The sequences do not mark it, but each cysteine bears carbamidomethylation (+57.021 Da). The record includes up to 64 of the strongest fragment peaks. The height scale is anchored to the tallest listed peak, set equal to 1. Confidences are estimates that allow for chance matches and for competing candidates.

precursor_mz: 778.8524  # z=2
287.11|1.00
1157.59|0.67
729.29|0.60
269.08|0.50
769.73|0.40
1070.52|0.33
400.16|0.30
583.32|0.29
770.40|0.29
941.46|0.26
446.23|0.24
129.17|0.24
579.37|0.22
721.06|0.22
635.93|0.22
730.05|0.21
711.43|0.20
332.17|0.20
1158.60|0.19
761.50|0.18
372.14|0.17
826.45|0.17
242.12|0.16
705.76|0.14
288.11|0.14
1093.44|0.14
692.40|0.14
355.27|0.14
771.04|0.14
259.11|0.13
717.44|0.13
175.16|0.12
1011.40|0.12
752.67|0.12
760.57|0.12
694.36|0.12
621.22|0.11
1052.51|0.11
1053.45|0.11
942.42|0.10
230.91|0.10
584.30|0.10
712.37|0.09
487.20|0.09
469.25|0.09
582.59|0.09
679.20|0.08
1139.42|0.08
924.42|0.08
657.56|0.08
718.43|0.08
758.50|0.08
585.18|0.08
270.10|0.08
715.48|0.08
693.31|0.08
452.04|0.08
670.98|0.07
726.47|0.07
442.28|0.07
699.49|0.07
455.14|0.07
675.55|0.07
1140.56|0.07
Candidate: (fo)-SGNLSEDDKHNNAK
Certainty: moderate, 70%
Close rivals: S(fo)GNLSEDDKHNNAK (very weak, 15%)
Precursor neutral mass: 1555.690 Da
Explained peaks (best match):
332.17 y3 +NAK
446.23 y4 +N
583.32 y5 +H
711.43 y6 +K
826.45 y7 +D
941.46 y8 +D
1070.52 y9 +E
1157.59 y10 +S
579.37 y10^2
635.93 y11^2 +L
287.11 b3 +(fo)-SGN
400.16 b4 +L
487.20 b5 +S
129.17 y1-H2O
694.36 y6-NH3
924.42 y8-NH3
1052.51 y9-H2O
269.08 b3-H2O
469.25 b5-H2O
1093.44 b10-H2O
259.11 a3
372.14 a4
769.73 precursor-H2O^2
584.30 y5 isotope
712.37 y6 isotope
942.42 y8 isotope
1158.60 y10 isotope

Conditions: Material from Sus scrofa domesticus was analysed. Conditions of this sample: strain: Duroc; material: seminal plasma extracellular vesicles; method: nano-LC C18, Orbitrap Fusion Lumos, positive mode, data-dependent acquisition. Digest: trypsin. Precursors were fragmented using HCD. The fragment scans are low resolution (about ±0.5 m/z).